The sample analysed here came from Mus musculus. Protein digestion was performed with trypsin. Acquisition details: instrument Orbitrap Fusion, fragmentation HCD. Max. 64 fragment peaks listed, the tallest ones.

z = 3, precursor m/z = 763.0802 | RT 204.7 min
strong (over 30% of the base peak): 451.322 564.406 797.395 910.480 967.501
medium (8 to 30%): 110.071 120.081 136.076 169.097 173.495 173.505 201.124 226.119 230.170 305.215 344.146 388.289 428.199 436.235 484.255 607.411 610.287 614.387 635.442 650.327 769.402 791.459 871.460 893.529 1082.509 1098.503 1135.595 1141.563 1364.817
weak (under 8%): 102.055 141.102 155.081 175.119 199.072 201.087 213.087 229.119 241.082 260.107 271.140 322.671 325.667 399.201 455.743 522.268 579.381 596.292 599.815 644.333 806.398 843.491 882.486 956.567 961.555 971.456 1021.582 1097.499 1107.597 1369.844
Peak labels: y1+ (451.32); y2+ (564.41); y3+ (635.44); y5+ (893.53); y6+ (1021.58); b2+ (522.27); b3+ (650.33); b4+ (797.40); b5+ (910.48); b6+ (967.50); b8+ (1135.60); a4+ (769.40); a5+ (882.49); a8+ (1107.60); int PA-CO (141.10); int GP (155.08); int PA (169.10); int EA (201.09); int GPA (226.12); int MQ (260.11); int PAMQ (428.20); Imm-E (102.06); Imm-F (120.08); tag ion (305.22)
Candidate: (+304.21)-GC(+57.02)QFLGPAMQEEALK(+304.21) 0.90
Mods: a TMTpro tag on the N-terminus, carbamidomethylation on C2 and a TMTpro tag on K15
Molecular formula: C88[13C]14H165N21[15N]4O29S2
Mass error: +8.3 ppm
Intensity explained: 57%
Cleavages seen: 11 of 14
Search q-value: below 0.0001
Order taken from the database: G1-C2, P7-A8